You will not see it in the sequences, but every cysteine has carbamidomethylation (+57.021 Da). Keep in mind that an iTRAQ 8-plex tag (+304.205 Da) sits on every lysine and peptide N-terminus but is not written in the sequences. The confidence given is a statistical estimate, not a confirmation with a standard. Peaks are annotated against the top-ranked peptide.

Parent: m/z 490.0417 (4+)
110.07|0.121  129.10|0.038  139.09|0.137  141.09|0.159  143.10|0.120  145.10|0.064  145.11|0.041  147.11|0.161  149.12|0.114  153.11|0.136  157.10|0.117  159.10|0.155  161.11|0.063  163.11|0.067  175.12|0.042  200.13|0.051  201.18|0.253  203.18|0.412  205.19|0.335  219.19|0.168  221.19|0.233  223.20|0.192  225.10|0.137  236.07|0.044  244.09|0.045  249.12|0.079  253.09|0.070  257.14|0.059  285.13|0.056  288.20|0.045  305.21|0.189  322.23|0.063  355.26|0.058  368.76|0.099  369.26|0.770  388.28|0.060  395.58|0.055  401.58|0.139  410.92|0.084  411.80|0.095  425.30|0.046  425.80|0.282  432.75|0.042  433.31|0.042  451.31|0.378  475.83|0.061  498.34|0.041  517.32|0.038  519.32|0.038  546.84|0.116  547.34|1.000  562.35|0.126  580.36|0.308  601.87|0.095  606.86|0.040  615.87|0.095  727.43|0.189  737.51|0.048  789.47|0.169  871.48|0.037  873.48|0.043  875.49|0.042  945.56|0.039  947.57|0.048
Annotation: 451.31 -> y1 | 580.36 -> y2 | 727.43 -> y3 | 432.75 -> y4++ | 737.51 -> b1 | 369.26 -> b1++ | 425.80 -> b2++ | 547.34 -> b4++ | 615.87 -> b5++ | 410.92 -> b5+++ | 433.31 -> y1-H2O | 562.35 -> y2-H2O | 606.86 -> b5-H2O++ | 225.10 -> internal DH-CO | 253.09 -> internal DH | 257.14 -> internal HF-CO | 285.13 -> internal HF | 110.07 -> imm(H)
Proposed peptides:
  KIQDHFEK, probability 0.99
Mods: only the fixed ones
Theoretical neutral mass: 1956.1561 Da
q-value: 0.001

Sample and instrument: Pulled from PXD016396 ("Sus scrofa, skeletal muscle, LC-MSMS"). Species of origin: Sus scrofa domesticus. Sample conditions: run type: fraction series; strain: Duroc x Landrace x Large White crossbred; material: longissimus dorsi skeletal muscle; multiplexed diets: control (1.31% lysine), lysine deficiency (0.83% lysine), lysine rescue, pooled reference; fraction: 12. The peptides come from proteins digested with trypsin. These are HCD spectra acquired on Orbitrap Fusion.